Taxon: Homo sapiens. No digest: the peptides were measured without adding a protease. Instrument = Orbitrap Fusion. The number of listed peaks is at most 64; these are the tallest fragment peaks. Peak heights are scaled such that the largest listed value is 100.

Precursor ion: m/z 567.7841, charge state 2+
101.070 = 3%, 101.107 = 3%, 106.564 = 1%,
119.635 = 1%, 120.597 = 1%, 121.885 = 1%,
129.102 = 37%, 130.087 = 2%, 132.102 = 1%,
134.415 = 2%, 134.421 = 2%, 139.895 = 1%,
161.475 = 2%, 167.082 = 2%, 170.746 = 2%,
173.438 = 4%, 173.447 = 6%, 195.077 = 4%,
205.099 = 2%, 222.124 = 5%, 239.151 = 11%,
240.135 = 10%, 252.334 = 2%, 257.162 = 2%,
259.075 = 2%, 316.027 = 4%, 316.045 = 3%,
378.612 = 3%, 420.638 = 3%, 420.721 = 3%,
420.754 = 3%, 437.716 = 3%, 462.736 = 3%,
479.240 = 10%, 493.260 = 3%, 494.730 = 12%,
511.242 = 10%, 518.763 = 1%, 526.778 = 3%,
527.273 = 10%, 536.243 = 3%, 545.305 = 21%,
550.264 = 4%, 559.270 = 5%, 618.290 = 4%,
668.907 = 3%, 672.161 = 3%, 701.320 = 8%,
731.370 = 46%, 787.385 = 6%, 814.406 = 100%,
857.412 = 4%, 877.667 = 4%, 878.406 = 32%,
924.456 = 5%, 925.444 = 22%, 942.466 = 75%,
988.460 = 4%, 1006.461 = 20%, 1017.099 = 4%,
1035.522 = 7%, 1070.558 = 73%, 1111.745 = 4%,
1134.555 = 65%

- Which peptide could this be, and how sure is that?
  KQM[+15.9949]GEQREL - 99%

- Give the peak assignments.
  132.10 = y1; 545.31 = y4; 731.37 = y6; 878.41 = y7; 1006.46 = y8; 257.16 = b2; 437.72 = b7^2; 814.41 = y7-CH4SO; 942.47 = y8-CH4SO; 988.46 = y8-H2O; 494.73 = y8-H2O^2; 239.15 = b2-H2O; 240.14 = b2-NH3; 101.11 = a1; 559.27 = p-NH3^2; 1134.56 = p; 101.07 = imm Q

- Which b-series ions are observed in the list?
  b2 and b7.

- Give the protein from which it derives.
  Purine nucleoside phosphorylase (PNP, P00491), residues 179 to 187.

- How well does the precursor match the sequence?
  The theoretical m/z is 567.7822, which gives an error of +3.3 ppm.